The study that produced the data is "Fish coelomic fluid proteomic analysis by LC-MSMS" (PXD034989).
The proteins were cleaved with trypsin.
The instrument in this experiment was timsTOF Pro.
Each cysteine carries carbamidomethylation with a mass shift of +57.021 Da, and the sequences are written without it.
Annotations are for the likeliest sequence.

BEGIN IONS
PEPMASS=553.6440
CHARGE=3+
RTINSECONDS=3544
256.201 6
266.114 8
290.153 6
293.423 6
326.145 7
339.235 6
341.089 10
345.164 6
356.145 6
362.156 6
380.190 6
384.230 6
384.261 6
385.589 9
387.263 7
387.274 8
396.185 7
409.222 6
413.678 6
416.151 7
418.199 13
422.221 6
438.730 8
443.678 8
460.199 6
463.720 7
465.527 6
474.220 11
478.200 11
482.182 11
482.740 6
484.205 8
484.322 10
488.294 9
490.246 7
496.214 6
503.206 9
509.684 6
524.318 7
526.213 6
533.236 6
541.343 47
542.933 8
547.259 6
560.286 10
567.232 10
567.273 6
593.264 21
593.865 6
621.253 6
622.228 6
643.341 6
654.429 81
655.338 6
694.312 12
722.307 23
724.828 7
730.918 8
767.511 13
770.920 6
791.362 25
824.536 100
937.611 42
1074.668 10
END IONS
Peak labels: {"387.27": "y3", "484.32": "y4", "541.34": "y5", "654.43": "y6", "767.51": "y7", "384.26": "y7^2", "824.54": "y8", "937.61": "y9", "1074.67": "y10", "730.92": "y13^2", "722.31": "b6", "418.20": "b7^2", "524.32": "y5-NH3", "770.92": "y14-NH3^2", "567.23": "b5-H2O", "694.31": "a6", "356.15": "PEE internal", "484.21": "PEEQ internal"}
Candidates: {"TPEEQHLGILGPVIR": "firm, 99%"}
Modifications: none; Chemical formula: C74H123N21O22; Share of listed intensity explained: 53%; Bond coverage: 9 of 14; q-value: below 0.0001; Protein match: ferroxidase (cp, A0A6P6J1W4); Residues whose order the peaks leave open: T1-P2, E3-Q5, V13-R15